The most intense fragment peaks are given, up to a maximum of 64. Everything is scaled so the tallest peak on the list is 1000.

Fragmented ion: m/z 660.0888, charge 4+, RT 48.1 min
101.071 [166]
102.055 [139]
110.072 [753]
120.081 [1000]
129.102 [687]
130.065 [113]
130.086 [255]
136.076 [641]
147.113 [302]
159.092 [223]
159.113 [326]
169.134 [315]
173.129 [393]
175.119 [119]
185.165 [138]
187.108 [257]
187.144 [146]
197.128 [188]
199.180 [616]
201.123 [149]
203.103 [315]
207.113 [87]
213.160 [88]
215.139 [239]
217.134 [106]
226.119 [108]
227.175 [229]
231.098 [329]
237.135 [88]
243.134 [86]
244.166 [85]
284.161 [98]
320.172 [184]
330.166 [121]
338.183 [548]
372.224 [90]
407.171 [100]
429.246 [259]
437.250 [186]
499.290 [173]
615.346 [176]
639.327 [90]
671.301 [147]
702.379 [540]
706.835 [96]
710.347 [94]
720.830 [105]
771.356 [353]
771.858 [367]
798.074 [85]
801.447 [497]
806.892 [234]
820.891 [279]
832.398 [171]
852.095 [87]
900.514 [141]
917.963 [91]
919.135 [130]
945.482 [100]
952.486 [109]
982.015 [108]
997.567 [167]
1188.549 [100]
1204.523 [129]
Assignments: 147.113 [y1], 372.224 [y3], 429.246 [y4], 615.346 [y5], 702.379 [y6], 801.447 [y7], 900.514 [y8], 997.567 [y9], 499.290 [y9(2+)], 201.123 [b2], 338.183 [b3], 437.250 [b4], 771.356 [b14(2+)], 820.891 [b15(2+)], 129.102 [y1-H2O], 130.086 [y1-NH3], 320.172 [b3-H2O], 173.129 [a2], 159.113 [int(VS-CO)], 169.134 [int(VP-CO)], 185.165 [int(VL-CO)], 187.108 [int(VS)], 197.128 [int(VP)], 213.160 [int(VL)], 226.119 [int(PQ)], 237.135 [int(HV)], 330.166 [int(LDT)], 101.071 [immonium Q], 110.072 [immonium H], 120.081 [immonium F], 771.858 [b14(2+) 13C]
Candidate: SLHVLDTFDGHFDGVPVVSK[+58.0055]GPQK (0.75)

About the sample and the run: The enzyme used for digestion was trypsin. Spectra were acquired on Q Exactive HF-X.